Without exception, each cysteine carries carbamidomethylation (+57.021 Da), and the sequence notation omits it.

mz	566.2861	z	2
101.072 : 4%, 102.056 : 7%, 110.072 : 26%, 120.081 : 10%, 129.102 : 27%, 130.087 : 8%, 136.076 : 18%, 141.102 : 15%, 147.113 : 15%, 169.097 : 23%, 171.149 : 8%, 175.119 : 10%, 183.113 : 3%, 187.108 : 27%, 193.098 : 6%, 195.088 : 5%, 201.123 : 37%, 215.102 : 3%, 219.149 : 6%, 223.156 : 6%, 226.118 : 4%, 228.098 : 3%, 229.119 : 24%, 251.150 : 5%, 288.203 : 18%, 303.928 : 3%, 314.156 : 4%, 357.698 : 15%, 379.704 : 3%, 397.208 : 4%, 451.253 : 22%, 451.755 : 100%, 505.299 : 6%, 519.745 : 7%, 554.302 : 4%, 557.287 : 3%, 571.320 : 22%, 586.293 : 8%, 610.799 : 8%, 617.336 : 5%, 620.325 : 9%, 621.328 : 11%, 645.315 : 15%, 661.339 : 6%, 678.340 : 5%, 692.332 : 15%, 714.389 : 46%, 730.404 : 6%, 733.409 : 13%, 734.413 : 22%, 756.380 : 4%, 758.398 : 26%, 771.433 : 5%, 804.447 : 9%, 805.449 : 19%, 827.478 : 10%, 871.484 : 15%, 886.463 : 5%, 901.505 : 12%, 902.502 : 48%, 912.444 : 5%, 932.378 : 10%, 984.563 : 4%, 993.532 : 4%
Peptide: SSADSLPGELR (confidence 0.90)
Mods: none; Molecular formula: C46H78N14O19; Calculated mass: 1130.5568 Da; Precursor error: +0.8 ppm; Bonds covered: 5 of 10; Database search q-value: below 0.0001; Taxon: Mus musculus; Stretches of unproven order: S1-A3, S5-L6, P7-E9
Fragment matches:
175.119  y1 +R
288.203  y2 +L
571.320  y5 +PGE
771.433  y7 +SL
886.463  y8 +D
228.098  b3-H2O
102.056  Imm-E
Probable second peptide in the scan: VEPAIDTSGIK (2+), giving y1 147.113, b2 229.119, b4 397.208, y5 505.299, y6 620.325, y7 733.409, y8 804.447, y9 901.505

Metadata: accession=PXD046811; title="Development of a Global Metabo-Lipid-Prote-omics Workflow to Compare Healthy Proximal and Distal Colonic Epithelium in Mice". Sample from Mus musculus. Experimental condition: genotype: wild type; health: healthy. Protease: trypsin. MS instrument: Q Exactive HF-X | fragmentation: HCD.